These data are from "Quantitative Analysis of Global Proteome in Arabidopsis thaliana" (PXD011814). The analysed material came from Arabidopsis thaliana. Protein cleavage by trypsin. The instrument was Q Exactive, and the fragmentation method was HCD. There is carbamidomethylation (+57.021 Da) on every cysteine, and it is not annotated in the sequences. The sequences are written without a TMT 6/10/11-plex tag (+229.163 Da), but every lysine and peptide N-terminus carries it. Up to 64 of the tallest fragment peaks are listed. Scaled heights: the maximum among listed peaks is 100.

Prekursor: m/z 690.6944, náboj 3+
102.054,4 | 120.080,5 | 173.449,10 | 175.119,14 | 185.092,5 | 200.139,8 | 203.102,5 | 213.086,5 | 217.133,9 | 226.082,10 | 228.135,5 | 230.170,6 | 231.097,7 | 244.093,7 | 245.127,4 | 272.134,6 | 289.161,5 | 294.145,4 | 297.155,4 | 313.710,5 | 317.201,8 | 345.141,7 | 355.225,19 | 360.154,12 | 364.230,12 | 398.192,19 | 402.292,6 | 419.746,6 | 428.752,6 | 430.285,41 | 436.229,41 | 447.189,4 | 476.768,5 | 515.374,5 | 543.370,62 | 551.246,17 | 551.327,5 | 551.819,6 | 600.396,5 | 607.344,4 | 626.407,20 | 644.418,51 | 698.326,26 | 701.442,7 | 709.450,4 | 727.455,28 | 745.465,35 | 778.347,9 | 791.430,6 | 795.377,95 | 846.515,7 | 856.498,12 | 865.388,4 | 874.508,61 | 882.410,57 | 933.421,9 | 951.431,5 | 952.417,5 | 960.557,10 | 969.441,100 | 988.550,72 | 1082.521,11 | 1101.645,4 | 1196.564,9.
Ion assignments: 969.441 (y8), 795.377 (y6), 988.550 (b7), 543.370 (b3), 874.508 (b6), 882.410 (y7), 644.418 (b4), 436.229 (y3), 430.285 (b2), 745.465 (b5), 727.455 (b5-H2O), 698.326 (y5), 626.407 (b4-H2O), 398.192 (y6^2+), 175.119 (y1), 856.498 (b6-H2O), 360.154 (int(PFD)), 1082.521 (y9), 960.557 (a7), 226.082 (int(EN-H2O)), 778.347 (y6-NH3), 217.133 (int(PF-CO)), 1196.564 (y10), 200.139 (int(NL-CO)), 317.201 (b1), 846.515 (a6), 244.093 (int(EN)), 231.097 (int(TE)), 345.141 (int(TEN)), 402.292 (a2), 230.170 (whole tag), 272.134 (y2-NH3), 952.417 (y8-NH3), 185.092 (int(SP)), 228.135 (int(NL)), 951.431 (y8-H2O), 120.080 (imm F), 515.374 (a3), 213.086 (int(TE-H2O)), 203.102 (int(TT)), 289.161 (y2), 865.388 (y7-NH3), 102.054 (imm E), 245.127 (int(PF)), 447.189 (int(SPFD))
Top candidate: SIITTENLSSPFDFNR
Reliability: 99%
Other contenders: -
Mods: only the fixed ones
Chemical formula: C89[13C]4H145N22[15N]O30
Monoisotopic mass: 2069.0632 Da
Error: -0.9 ppm
Bond coverage: 14 of 15
Source protein: Probable calcium-binding protein CML14 (CML14, Q8VZ50)
Order not fixed by the main ion series: F12-D13